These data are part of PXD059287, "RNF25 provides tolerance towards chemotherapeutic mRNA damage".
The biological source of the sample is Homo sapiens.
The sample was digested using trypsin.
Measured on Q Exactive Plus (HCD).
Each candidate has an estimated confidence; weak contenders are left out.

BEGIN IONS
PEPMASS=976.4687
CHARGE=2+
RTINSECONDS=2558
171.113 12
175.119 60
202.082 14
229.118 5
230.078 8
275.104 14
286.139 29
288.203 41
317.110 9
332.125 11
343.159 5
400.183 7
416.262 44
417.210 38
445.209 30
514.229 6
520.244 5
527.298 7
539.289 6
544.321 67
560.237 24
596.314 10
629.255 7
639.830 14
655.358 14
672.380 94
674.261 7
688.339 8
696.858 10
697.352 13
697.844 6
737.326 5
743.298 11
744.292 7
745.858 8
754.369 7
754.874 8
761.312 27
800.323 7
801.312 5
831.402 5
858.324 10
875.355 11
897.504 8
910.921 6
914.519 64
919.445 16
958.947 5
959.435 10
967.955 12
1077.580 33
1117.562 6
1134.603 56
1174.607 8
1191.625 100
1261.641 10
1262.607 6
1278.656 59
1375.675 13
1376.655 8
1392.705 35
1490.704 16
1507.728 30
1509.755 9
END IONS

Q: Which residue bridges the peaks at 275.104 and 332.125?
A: Measured gap 57.021 versus residue mass 57.021: a match to glycine (G).

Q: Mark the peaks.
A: y(1) 175.12 | y(2) 288.20 | y(3) 416.26 | y(4) 544.32 | y(5) 672.38 | y(6) 914.52 | y(7) 1077.58 | y(8) 1134.60 | y(9) 1191.63 | y(9)^2 596.31 | y(10) 1278.66 | y(10)^2 639.83 | y(11) 1392.71 | y(11)^2 696.86 | y(12) 1507.73 | y(12)^2 754.37 | b(2) 275.10 | b(3) 332.13 | b(4) 445.21 | b(5) 560.24 | b(7) 761.31 | b(9) 875.36 | y(4)-17 527.30 | y(5)-17 655.36 | y(9)-17 1174.61 | y(10)-17 1261.64 | y(11)-17 1375.68 | y(11)-17^2 688.34 | y(12)-17 1490.70 | y(12)-17^2 745.86 | b(7)-18 743.30 | b(7)-17 744.29 | b(8)-18 800.32 | b(8)-17 801.31 | b(9)-17 858.32 | precursor-17^2 967.96 | int. GL 171.11 | int. NS 202.08 | int. LD 229.12 | int. DN 230.08 | int. GLD 286.14 | int. DNS 317.11 | int. LDN 343.16 | int. GLDN 400.18 | y(12)^2 13C 754.87

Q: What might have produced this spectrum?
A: [-17.0265]-QYGLDNSGGYK[+114.0429]QQQLR (prob. 99%)

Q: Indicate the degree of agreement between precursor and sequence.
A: Taking 976.4665 as the calculated m/z, the error equals +2.3 ppm.

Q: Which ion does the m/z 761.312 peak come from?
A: For m/z 761.312, the assignment is b(7): the first 7 residues (QYGLDNS), charge 1+.